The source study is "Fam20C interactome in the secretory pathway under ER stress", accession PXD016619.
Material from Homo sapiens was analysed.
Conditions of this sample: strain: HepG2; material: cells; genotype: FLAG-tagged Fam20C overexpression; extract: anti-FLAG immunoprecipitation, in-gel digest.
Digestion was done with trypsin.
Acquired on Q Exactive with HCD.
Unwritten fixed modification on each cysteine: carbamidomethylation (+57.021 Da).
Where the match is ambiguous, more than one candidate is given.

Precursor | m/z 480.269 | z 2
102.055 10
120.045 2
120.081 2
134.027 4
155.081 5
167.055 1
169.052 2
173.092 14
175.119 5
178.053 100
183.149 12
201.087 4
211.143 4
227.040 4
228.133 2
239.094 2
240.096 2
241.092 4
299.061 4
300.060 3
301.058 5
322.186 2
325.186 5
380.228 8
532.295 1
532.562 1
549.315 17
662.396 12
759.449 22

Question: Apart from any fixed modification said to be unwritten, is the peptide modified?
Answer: No modification to report.

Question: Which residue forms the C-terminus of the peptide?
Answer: It is arginine (R).

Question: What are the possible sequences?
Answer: AEPLNLFR
P(correct): 99%
Not ruled out: -

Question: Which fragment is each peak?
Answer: 175.119 y1, 322.186 y2, 549.315 y4, 662.396 y5, 759.449 y6, 380.228 y6 2+, 201.087 b2, 173.092 a2, 325.186 int PLN, 102.055 imm(E), 120.081 imm(F)

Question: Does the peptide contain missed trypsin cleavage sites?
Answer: None were missed.

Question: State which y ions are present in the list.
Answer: y1, y2, y4, y5 and y6.

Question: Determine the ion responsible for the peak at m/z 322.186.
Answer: The ion observed at m/z 322.186 is y2. It represents the last 2 residues (FR), charge 1+.